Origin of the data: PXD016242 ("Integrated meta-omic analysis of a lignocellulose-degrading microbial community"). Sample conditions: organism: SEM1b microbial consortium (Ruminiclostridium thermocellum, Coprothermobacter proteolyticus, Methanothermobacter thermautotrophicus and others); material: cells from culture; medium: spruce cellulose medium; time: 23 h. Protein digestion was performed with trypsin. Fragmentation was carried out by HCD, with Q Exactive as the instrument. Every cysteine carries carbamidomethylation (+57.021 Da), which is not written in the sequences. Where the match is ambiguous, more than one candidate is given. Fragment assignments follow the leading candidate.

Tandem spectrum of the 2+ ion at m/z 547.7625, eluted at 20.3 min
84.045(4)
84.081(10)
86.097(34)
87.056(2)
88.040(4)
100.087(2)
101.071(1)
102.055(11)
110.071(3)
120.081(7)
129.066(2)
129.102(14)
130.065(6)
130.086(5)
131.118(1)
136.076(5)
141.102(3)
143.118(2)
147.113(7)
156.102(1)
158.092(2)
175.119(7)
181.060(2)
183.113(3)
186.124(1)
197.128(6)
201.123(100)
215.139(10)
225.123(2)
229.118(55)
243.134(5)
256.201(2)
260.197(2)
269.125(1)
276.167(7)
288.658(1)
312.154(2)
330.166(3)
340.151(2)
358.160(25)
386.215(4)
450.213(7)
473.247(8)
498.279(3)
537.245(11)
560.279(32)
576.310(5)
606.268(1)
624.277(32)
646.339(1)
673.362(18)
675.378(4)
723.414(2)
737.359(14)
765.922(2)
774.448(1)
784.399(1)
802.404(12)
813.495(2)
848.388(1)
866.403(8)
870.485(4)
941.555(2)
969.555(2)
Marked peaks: 84.045 = E-18 immonium, 86.097 = L/I immonium, 88.040 = a1, 101.071 = int GA-28, 102.055 = E immonium, 129.066 = int GA, 158.092 = y1-17, 175.119 = y1, 201.123 = a2, 215.139 = int LE-28, 225.123 = int LE-18, 229.118 = b2, 243.134 = int LE, 269.125 = y5^2+, 330.166 = a3, 340.151 = b3-18, 358.160 = b3, 386.215 = y4-64, 450.213 = y4, 473.247 = y5-64, 537.245 = y5, 560.279 = y6-64, 606.268 = y6-18, 624.277 = y6, 673.362 = y7-64, 737.359 = y7, 802.404 = y8-64, 848.388 = y8-18, 866.403 = y8
Likeliest peptide: DLEISSGAM(+15.99)R
Probability: 99%
Theoretical neutral mass: 1093.5074 Da
Precursor mass error: +2.8 ppm
Backbone bonds with an ion: 6 of 9
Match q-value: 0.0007
Observed mass: 1093.510 Da